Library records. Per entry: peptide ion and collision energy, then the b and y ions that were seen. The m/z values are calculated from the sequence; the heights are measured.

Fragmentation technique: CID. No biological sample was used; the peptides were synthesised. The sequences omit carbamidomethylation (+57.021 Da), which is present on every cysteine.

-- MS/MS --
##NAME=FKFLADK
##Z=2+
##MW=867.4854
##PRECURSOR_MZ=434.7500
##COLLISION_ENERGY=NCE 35
"#","m/z","RA","assignment"
"1","147.113","0.050","y(1)"
"2","262.140","0.040","y(2)"
"3","276.171","0.220","b(2)"
"4","304.184","0.010","b(5)^2"
"5","333.177","0.080","y(3)"
"6","361.697","0.090","b(6)^2"
"7","423.239","0.080","b(3)"
"8","446.261","0.100","y(4)"
"9","536.323","0.030","b(4)"
"10","593.329","1.000","y(5)"
"11","607.360","0.020","b(5)"
"12","721.424","0.070","y(6)"
"13","722.387","0.110","b(6)"

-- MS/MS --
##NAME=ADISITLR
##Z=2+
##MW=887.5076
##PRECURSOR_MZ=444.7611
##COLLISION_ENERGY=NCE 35
"#","m/z","RA","assignment"
"1","175.119","1.000","y(1)"
"2","187.071","0.093","b(2)"
"3","288.203","0.147","y(2)"
"4","300.155","0.213","b(3)"
"5","351.729","0.307","y(6)^2"
"6","387.187","0.120","b(4)"
"7","389.251","0.360","y(3)"
"8","409.243","0.067","y(7)^2"
"9","500.271","0.147","b(5)"
"10","502.335","0.253","y(4)"
"11","589.367","0.586","y(5)"
"12","601.319","0.053","b(6)"
"13","702.451","0.240","y(6)"
"14","714.403","0.013","b(7)"

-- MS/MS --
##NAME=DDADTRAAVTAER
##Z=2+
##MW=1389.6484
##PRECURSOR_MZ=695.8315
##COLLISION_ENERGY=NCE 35
"#","m/z","RA","assignment"
"1","437.249","0.010","y(8)^2"
"2","476.246","0.020","y(4)"
"3","487.773","1.000","y(9)^2"
"4","545.286","0.010","y(10)^2"
"5","575.315","0.020","y(5)"
"6","580.805","0.450","y(11)^2"
"7","638.318","0.220","y(12)^2"
"8","646.352","0.030","y(6)"
"9","674.274","0.030","b(6)"
"10","717.389","0.060","y(7)"
"11","915.417","0.020","b(9)"
"12","1087.501","0.010","b(11)"
"13","1216.544","0.050","b(12)"

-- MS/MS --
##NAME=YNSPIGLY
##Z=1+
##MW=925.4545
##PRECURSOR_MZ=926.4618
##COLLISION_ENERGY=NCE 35
"#","m/z","RA","assignment"
"1","365.146","0.020","b(3)"
"2","462.198","0.010","b(4)"
"3","562.324","0.500","y(5)"
"4","575.282","0.070","b(5)"
"5","632.304","0.110","b(6)"
"6","745.388","1.000","b(7)"

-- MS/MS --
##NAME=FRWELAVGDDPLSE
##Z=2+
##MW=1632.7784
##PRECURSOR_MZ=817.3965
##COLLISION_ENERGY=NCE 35
"#","m/z","RA","assignment"
"1","235.092","0.010","y(2)"
"2","304.177","0.010","b(2)"
"3","445.229","0.180","y(4)"
"4","560.256","0.060","y(5)"
"5","619.299","0.070","b(4)"
"6","643.812","0.020","b(11)^2"
"7","675.283","0.010","y(6)"
"8","700.354","0.100","b(12)^2"
"9","732.383","0.580","b(5)"
"10","743.862","0.310","y(13)^2"
"11","803.420","0.150","b(6)"
"12","831.373","0.170","y(8)"
"13","902.410","1.000","y(9)"
"14","959.510","0.050","b(8)"
"15","1015.494","0.050","y(10)"
"16","1074.537","0.110","b(9)"
"17","1144.537","0.010","y(11)"
"18","1189.564","0.280","b(10)"
"19","1330.616","0.030","y(12)"
"20","1399.700","0.110","b(12)"

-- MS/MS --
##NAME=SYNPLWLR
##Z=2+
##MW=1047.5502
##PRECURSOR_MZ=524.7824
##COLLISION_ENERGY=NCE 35
"#","m/z","RA","assignment"
"1","175.119","0.030","y(1)"
"2","251.103","0.300","b(2)"
"3","288.203","0.150","y(2)"
"4","342.713","0.030","y(5)^2"
"5","365.146","0.150","b(3)"
"6","399.735","0.430","y(6)^2"
"7","462.198","0.030","b(4)"
"8","474.282","0.190","y(3)"
"9","481.266","0.090","y(7)^2"
"10","575.282","0.090","b(5)"
"11","587.366","0.020","y(4)"
"12","684.419","1.000","y(5)"
"13","761.362","0.080","b(6)"
"14","798.462","0.930","y(6)"
"15","874.446","0.030","b(7)"

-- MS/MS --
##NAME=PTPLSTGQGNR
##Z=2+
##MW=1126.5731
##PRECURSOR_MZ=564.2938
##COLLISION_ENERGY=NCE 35
"#","m/z","RA","assignment"
"1","199.108","0.050","b(2)"
"2","346.183","0.010","y(3)"
"3","409.245","0.020","b(4)"
"4","465.244","1.000","y(9)^2"
"5","496.277","0.010","b(5)"
"6","515.767","0.040","y(10)^2"
"7","531.263","0.040","y(5)"
"8","632.311","0.030","y(6)"
"9","719.343","0.090","y(7)"
"10","929.480","0.310","y(9)"

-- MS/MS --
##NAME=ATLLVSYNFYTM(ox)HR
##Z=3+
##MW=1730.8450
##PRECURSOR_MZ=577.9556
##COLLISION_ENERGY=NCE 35
"#","m/z","RA","assignment"
"1","173.092","0.020","b(2)"
"2","286.176","0.050","b(3)"
"3","399.260","0.100","b(4)"
"4","435.700","0.020","y(6)^2"
"5","492.721","0.020","y(7)^2"
"6","498.329","0.070","b(5)"
"7","560.261","0.040","y(4)"
"8","617.769","0.500","y(9)^2"
"9","667.303","1.000","y(10)^2"
"10","723.845","0.730","y(11)^2"
"11","780.387","0.920","y(12)^2"
"12","830.911","0.020","y(13)^2"

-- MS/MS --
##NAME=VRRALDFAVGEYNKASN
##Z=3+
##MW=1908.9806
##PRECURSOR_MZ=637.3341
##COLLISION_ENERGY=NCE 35
"#","m/z","RA","assignment"
"1","206.643","0.020","b(3)^2"
"2","220.093","0.020","y(2)"
"3","242.161","0.020","b(4)^2"
"4","291.130","0.020","y(3)"
"5","298.703","0.020","b(5)^2"
"6","356.217","1.000","b(6)^2"
"7","419.225","0.030","y(4)"
"8","429.751","0.040","b(7)^2"
"9","465.269","0.100","b(8)^2"
"10","514.804","0.200","b(9)^2"
"11","533.268","0.020","y(5)"
"12","543.314","0.080","b(10)^2"
"13","596.399","0.070","b(5)"
"14","607.836","0.590","b(11)^2"
"15","689.367","0.190","b(12)^2"
"16","696.331","0.050","y(6)"
"17","711.426","0.110","b(6)"
"18","746.389","0.350","b(13)^2"
"19","810.436","0.590","b(14)^2"
"20","825.374","0.020","y(7)"
"21","845.955","0.190","b(15)^2"
"22","858.494","0.010","b(7)"
"23","882.395","0.080","y(8)"
"24","889.471","0.060","b(16)^2"
"25","981.464","0.030","y(9)"
"26","1052.501","0.010","y(10)"
"27","1199.569","0.190","y(11)"

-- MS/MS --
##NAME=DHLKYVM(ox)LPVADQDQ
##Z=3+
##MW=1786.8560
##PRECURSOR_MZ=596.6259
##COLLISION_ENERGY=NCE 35
"#","m/z","RA","assignment"
"1","253.093","0.010","b(2)"
"2","262.103","0.100","y(2)"
"3","390.162","0.030","y(3)"
"4","452.223","0.020","b(7)^2"
"5","505.189","0.070","y(4)"
"6","508.765","0.080","b(8)^2"
"7","557.292","0.020","b(9)^2"
"8","576.226","0.090","y(5)"
"9","606.826","0.200","b(10)^2"
"10","642.344","0.440","b(11)^2"
"11","699.858","0.280","b(12)^2"
"12","756.404","0.010","b(6)"
"13","763.887","0.740","b(13)^2"
"14","772.347","0.040","y(7)"
"15","821.401","1.000","b(14)^2"
"16","1016.523","0.030","b(8)"

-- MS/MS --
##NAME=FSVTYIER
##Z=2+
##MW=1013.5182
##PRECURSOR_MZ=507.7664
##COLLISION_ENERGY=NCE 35
"#","m/z","RA","assignment"
"1","175.119","0.040","y(1)"
"2","235.108","0.280","b(2)"
"3","304.162","0.100","y(2)"
"4","334.176","0.060","b(3)"
"5","341.182","0.010","y(5)^2"
"6","390.716","0.140","y(6)^2"
"7","417.246","0.430","y(3)"
"8","434.232","0.020","y(7)^2"
"9","435.224","0.180","b(4)"
"10","580.309","0.620","y(4)"
"11","598.287","0.060","b(5)"
"12","681.357","1.000","y(5)"
"13","711.371","0.030","b(6)"
"14","780.425","0.740","y(6)"
"15","840.414","0.030","b(7)"
"16","867.457","0.150","y(7)"

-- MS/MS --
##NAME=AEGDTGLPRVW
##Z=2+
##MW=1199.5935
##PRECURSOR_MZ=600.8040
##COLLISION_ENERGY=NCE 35
"#","m/z","RA","assignment"
"1","201.087","0.050","b(2)"
"2","205.097","0.040","y(1)"
"3","258.108","0.020","b(3)"
"4","304.166","0.020","y(2)"
"5","373.135","0.070","b(4)"
"6","460.267","0.030","y(3)"
"7","472.253","0.020","y(8)^2"
"8","474.183","0.080","b(5)"
"9","498.759","0.110","b(10)^2"
"10","500.764","0.030","y(9)^2"
"11","531.205","0.040","b(6)"
"12","557.319","1.000","y(4)"
"13","565.285","0.020","y(10)^2"
"14","644.289","0.400","b(7)"
"15","670.404","0.070","y(5)"
"16","727.425","0.220","y(6)"
"17","828.473","0.130","y(7)"
"18","897.442","0.040","b(9)"
"19","943.500","0.020","y(8)"
"20","996.511","0.100","b(10)"
"21","1000.521","0.140","y(9)"

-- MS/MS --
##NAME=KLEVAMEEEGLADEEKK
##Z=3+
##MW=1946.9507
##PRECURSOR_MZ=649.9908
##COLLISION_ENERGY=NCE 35
"#","m/z","RA","assignment"
"1","242.186","0.030","b(2)"
"2","275.208","0.100","y(2)"
"3","324.664","0.010","y(5)^2"
"4","360.182","0.050","y(6)^2"
"5","371.229","0.030","b(3)"
"6","401.212","0.020","b(7)^2"
"7","404.250","0.040","y(3)"
"8","416.724","0.040","y(7)^2"
"9","445.235","0.160","y(8)^2"
"10","470.297","0.060","b(4)"
"11","509.756","0.080","y(9)^2"
"12","530.255","0.030","b(9)^2"
"13","533.293","0.120","y(4)"
"14","541.334","0.080","b(5)"
"15","558.766","0.050","b(10)^2"
"16","574.278","0.080","y(10)^2"
"17","615.308","0.060","b(11)^2"
"18","638.799","0.160","y(11)^2"
"19","672.375","0.090","b(6)"
"20","704.319","0.080","y(12)^2"
"21","708.340","0.090","b(13)^2"
"22","719.357","0.420","y(6)"
"23","739.838","0.220","y(13)^2"
"24","772.861","0.010","b(14)^2"
"25","789.372","0.210","y(14)^2"
"26","801.417","0.120","b(7)"
"27","832.441","0.070","y(7)"
"28","837.382","0.060","b(15)^2"
"29","853.893","0.660","y(15)^2"
"30","889.463","0.240","y(8)"
"31","901.430","0.060","b(16)^2"
"32","910.435","1.000","y(16)^2"
"33","930.460","0.120","b(8)"
"34","1018.505","0.070","y(9)"
"35","1059.503","0.060","b(9)"
"36","1116.524","0.110","b(10)"
"37","1147.548","0.030","y(10)"
"38","1229.608","0.030","b(11)"
"39","1276.590","0.020","y(11)"
"40","1300.645","0.020","b(12)"